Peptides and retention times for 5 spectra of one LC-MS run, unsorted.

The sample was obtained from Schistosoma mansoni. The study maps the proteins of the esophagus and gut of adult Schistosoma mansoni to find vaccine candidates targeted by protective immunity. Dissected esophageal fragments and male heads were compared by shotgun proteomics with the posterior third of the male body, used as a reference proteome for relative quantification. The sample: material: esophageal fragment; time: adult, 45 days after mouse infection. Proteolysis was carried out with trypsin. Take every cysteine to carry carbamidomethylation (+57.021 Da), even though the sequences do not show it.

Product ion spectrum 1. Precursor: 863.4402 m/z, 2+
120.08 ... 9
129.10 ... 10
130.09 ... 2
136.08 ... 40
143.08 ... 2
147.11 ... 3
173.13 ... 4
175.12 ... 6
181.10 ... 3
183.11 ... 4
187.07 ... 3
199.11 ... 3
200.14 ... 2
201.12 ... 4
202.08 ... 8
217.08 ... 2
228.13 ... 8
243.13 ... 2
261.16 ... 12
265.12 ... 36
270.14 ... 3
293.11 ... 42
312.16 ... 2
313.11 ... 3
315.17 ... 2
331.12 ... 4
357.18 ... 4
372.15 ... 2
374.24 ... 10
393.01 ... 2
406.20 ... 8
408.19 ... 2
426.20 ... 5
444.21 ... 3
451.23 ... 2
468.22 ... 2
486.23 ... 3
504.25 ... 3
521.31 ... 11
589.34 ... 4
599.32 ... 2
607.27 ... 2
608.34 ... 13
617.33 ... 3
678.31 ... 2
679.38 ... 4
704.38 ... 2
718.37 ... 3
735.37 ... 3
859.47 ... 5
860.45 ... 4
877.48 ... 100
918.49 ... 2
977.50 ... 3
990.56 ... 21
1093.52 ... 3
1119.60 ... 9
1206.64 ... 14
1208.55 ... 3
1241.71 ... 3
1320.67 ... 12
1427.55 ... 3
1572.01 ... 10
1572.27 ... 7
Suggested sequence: YELNSELPTASFLNK
Match confidence: 99%
Annotation: y8 at 877.48; b2 at 293.11; Imm-Y at 136.08; a2 at 265.12; y9 at 990.56; y11 at 1206.64; y5 at 608.34; y12 at 1320.67; y2 at 261.16; y4 at 521.31; y1-H2O at 129.10; y3 at 374.24; y10 at 1119.60; Imm-F at 120.08; int(NS) at 202.08; int(LN) at 228.13; b3 at 406.20; y8-H2O at 859.47; y6 at 679.38; int(ELN) at 357.18; int(NSE) at 331.12; y8-NH3 at 860.45; int(PTASFL) at 617.33; y1 at 147.11; int(PTASF) at 504.25; int(ELNS) at 444.21; int(PT-H2O) at 181.10; int(PT) at 199.11; int(NSE-H2O) at 313.11; int(PTA) at 270.14; int(EL) at 243.13; int(LNS) at 315.17; b5 at 607.27; int(LN-CO) at 200.14; int(SE) at 217.08; y1-NH3 at 130.09
RT (min): 60.7

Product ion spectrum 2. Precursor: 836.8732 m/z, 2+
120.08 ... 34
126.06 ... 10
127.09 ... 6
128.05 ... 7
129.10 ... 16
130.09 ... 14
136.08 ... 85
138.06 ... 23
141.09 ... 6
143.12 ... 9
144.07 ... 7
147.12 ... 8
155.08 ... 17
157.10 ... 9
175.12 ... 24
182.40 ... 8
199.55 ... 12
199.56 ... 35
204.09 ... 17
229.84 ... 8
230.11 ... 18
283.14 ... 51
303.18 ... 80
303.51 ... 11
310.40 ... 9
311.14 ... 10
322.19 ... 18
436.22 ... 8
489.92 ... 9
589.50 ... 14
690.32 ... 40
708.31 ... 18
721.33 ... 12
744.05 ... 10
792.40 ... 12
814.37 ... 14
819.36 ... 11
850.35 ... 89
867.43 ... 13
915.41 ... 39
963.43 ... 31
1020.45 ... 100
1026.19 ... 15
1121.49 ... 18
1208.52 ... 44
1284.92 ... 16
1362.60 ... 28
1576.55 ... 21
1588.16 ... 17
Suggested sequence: YFGPSTGLCASNDQR
Match confidence: 99%
Annotation: y9 at 1020.45; y7 at 850.35; Imm-Y at 136.08; y2 at 303.18; a2 at 283.14; y11 at 1208.52; y6 at 690.32; Imm-F at 120.08; y8 at 963.43; y13 at 1362.60; y1 at 175.12; y10 at 1121.49; int(GP) at 155.08; b2 at 311.14; int(GP-CO) at 127.09
Likely interfering peptide: RVDGDFEGDESNASLTGASYSSSR (3+, m/z 836.37): y4 at 436.22; y8 at 814.37; b7 at 819.36; y9 at 915.41
RT (min): 40.8

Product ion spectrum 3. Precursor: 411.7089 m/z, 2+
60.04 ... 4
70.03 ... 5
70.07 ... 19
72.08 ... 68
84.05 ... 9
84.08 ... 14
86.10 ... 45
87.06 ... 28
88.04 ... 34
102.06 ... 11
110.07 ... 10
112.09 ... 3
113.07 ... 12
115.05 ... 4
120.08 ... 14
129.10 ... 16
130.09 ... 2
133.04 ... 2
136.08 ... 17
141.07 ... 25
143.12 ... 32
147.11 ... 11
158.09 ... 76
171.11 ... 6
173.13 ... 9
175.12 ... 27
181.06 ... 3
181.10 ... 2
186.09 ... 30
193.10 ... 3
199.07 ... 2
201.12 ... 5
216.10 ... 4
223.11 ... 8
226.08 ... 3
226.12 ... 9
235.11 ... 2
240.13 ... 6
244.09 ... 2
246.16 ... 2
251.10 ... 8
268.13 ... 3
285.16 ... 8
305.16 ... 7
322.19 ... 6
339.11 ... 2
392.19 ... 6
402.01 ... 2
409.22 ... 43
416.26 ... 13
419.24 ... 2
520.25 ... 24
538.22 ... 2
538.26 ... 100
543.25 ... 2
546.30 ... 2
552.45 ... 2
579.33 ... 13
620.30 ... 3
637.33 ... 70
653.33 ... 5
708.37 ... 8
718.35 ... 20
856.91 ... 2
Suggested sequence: NAVESFR
Match confidence: 99%
Annotation: y4 at 538.26; a2 at 158.09; y5 at 637.33; Imm-V at 72.08; y3 at 409.22; int(AV-CO) at 143.12; b2 at 186.09; a1 at 87.06; y1 at 175.12; y4-H2O at 520.25; Imm-F at 120.08; Imm-E at 102.06; Imm-E-H2O at 84.05; b3 at 285.16; y6 at 708.37; y2-NH3 at 305.16; y3-NH3 at 392.19; y2 at 322.19; int(AV) at 171.11; Imm-S at 60.04; b3-NH3 at 268.13; Imm-R-NH3 at 112.09; y5-NH3 at 620.30; int(SF) at 235.11
RT (min): 26.7

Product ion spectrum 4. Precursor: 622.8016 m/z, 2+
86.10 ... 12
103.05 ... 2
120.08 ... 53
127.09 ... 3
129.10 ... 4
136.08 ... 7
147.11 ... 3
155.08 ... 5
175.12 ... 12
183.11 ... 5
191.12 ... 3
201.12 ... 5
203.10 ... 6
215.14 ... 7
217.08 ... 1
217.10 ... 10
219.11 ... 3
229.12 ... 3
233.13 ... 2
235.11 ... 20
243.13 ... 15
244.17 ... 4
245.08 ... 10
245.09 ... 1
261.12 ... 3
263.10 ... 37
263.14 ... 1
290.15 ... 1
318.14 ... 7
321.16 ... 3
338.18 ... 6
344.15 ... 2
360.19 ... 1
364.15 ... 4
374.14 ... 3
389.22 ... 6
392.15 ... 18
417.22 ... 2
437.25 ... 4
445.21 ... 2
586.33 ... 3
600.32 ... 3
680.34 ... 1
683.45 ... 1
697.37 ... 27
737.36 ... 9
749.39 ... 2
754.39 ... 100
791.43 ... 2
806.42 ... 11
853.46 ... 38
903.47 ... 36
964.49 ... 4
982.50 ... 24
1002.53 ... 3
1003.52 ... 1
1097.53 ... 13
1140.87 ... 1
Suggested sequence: FDEVGPYVYR
Match confidence: 99%
Annotation: y6 at 754.39; Imm-F at 120.08; y7 at 853.46; b2 at 263.10; y5 at 697.37; y8 at 982.50; a2 at 235.11; b3 at 392.15; y9 at 1097.53; y1 at 175.12; int(DE) at 245.08; y6-NH3 at 737.36; Imm-Y at 136.08; int(GPY) at 318.14; y2 at 338.18; int(GP) at 155.08; int(EV-CO) at 201.12; y3 at 437.25; a3 at 364.15; y8-H2O at 964.49; y4 at 600.32; y2-NH3 at 321.16; int(EV) at 229.12; int(PY) at 261.12; int(GP-CO) at 127.09; b3-H2O at 374.14; int(PY-CO) at 233.13; int(VGPY) at 417.22; int(DEV) at 344.15; b2-H2O at 245.09; y5-NH3 at 680.34; int(YV) at 263.14; int(DE-CO) at 217.08; int(PYV) at 360.19
Likely interfering peptide: LEVPGYSNPIR (2+, m/z 622.84): b2 at 243.13; y5 at 586.33; y6 at 749.39; y7 at 806.42; y8 at 903.47; y9 at 1002.53
RT (min): 47.1

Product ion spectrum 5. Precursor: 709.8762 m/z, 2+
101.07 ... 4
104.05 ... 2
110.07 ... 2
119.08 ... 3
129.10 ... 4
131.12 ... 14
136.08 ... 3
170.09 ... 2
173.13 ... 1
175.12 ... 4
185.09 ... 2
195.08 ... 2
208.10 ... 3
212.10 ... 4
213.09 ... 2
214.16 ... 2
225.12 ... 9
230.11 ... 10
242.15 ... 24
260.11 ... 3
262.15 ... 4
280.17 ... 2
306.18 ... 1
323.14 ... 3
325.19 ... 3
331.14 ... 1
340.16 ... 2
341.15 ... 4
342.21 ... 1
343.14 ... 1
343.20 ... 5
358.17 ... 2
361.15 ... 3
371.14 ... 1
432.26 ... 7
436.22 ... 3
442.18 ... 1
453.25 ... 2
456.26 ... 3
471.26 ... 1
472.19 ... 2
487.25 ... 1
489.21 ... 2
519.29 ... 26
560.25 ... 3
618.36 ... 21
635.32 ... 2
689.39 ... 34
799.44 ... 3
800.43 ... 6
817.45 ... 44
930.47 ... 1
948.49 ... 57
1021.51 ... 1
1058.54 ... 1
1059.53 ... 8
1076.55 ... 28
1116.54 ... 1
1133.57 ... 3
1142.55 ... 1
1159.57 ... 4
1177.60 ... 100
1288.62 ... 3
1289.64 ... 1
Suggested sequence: IQTQMQAVSGLSR
Match confidence: 99%
Annotation: y11 at 1177.60; y9 at 948.49; y8 at 817.45; y7 at 689.39; y10 at 1076.55; y5 at 519.29; b2 at 242.15; y6 at 618.36; int(QT) at 230.11; b2-NH3 at 225.12; y10-NH3 at 1059.53; y4 at 432.26; y8-NH3 at 800.43; b3 at 343.20; y1 at 175.12; Imm-Q at 101.07; y2 at 262.15; int(QT-H2O) at 212.10; b3-H2O at 325.19; y12-NH3 at 1288.62; y8-H2O at 799.44; int(QM) at 260.11; int(TQM) at 361.15; a2 at 214.16; int(QTQM) at 489.21; b4-H2O at 453.25; Imm-M at 104.05; int(QTQ-H2O) at 340.16; int(QTQ) at 358.17; y10-H2O at 1058.54; b4 at 471.26; int(MQA) at 331.14; int(TQM-H2O) at 343.14
RT (min): 39.3